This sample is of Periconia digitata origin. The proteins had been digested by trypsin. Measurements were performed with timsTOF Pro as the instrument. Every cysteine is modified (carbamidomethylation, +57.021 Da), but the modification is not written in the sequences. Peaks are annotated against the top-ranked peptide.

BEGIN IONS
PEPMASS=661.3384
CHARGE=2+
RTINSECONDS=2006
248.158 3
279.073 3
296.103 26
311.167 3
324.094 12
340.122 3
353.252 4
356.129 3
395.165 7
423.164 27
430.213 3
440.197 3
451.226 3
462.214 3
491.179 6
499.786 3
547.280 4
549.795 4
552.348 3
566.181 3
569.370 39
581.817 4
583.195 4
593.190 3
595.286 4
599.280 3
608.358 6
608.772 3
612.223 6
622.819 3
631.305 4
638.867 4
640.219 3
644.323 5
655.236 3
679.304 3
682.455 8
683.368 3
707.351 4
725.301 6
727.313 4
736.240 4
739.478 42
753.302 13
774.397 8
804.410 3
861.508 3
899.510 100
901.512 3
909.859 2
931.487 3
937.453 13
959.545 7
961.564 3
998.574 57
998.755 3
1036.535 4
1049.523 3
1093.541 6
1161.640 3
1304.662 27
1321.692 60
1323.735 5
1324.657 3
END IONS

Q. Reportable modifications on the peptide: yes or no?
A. No modification to report.

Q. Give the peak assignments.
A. 569.37 -> y5; 682.46 -> y6; 739.48 -> y7; 899.51 -> y8; 998.57 -> y9; 499.79 -> y9(2+); 1161.64 -> y10; 324.09 -> b2; 423.16 -> b3; 583.20 -> b4; 640.22 -> b5; 753.30 -> b6; 552.35 -> y5-NH3; 296.10 -> a2; 395.17 -> a3; 612.22 -> a5; 725.30 -> a6

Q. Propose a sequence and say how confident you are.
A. CYVCGLPLLAR, confident, 99%

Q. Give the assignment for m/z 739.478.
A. That's y7 at m/z 739.478, in other words the last 7 residues (GLPLLAR), charge 1+.

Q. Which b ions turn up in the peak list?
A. b2, b3, b4, b5 and b6.

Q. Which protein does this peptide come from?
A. Pep3/Vps18/deep orange domain-containing protein (PDIGIT_LOCUS6913, A0A9W4XQL4), residues 868 to 878.

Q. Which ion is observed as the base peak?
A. The peak at m/z 899.510 is y8: the last 8 residues (CGLPLLAR), charge 1+.